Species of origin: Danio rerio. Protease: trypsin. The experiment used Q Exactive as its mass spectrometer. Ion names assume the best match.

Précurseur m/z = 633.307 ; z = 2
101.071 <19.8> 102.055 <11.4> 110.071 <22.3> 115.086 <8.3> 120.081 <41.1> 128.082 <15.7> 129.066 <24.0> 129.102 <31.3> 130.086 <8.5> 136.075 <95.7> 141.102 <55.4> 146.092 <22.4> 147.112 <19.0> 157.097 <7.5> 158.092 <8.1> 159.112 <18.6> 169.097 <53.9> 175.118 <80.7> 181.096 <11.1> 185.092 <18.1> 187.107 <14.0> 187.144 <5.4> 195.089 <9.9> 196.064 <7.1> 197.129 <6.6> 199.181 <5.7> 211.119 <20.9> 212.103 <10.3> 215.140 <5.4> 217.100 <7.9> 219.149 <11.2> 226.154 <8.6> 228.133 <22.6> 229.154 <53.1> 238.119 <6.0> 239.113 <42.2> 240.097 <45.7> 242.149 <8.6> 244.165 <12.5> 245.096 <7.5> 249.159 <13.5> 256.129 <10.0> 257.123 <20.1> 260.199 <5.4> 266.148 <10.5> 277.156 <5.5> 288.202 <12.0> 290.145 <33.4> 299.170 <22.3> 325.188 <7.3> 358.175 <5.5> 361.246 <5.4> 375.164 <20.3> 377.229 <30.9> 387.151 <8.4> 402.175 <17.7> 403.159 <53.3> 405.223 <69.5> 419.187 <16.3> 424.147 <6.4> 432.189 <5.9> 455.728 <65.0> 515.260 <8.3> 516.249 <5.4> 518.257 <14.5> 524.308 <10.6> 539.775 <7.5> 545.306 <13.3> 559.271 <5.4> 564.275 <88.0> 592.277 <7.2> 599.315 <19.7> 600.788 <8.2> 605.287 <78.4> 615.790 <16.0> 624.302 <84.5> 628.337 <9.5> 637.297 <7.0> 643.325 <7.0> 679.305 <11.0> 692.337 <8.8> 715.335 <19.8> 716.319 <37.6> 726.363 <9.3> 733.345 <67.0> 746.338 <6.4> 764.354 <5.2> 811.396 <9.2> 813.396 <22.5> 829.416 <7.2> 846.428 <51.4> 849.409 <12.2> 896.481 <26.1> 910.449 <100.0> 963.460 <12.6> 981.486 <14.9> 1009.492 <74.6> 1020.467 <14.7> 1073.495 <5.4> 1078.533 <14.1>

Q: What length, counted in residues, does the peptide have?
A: Residue count: 10.

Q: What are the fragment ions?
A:
  175.118 y1 +R
  290.145 y2 +D
  419.187 y3 +E
  518.257 y4 +V
  605.287 y5 +S
  733.345 y6 +Q
  846.428 y7 +L
  1009.492 y8 +Y
  257.123 b2 +QQ
  158.092 y1-17
  715.335 y6-18
  716.319 y6-17
  358.175 y6-18(2+)
  239.113 b2-18
  240.097 b2-17
  402.175 b3-18
  403.159 b3-17
  515.260 b4-18
  829.416 b7-18
  1073.495 b9-18
  101.071 a1
  624.302 prec-18(2+)
  159.112 int(SV-28)
  169.097 int(SV-18)
  187.107 int(SV)
  242.149 int(LQ)
  249.159 int(YL-28)
  277.156 int(YL)
  102.055 imm. E
  136.075 imm. Y

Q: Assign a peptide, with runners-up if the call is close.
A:
* QQYLQSVEDR [0.99]
Probably mixed in: M[Oxidation]PGNGLDPYER, charge 2, m/z 632.78; its peaks: b2 245.096, y4 564.275, y5 679.305, y7 849.409, y9 1020.467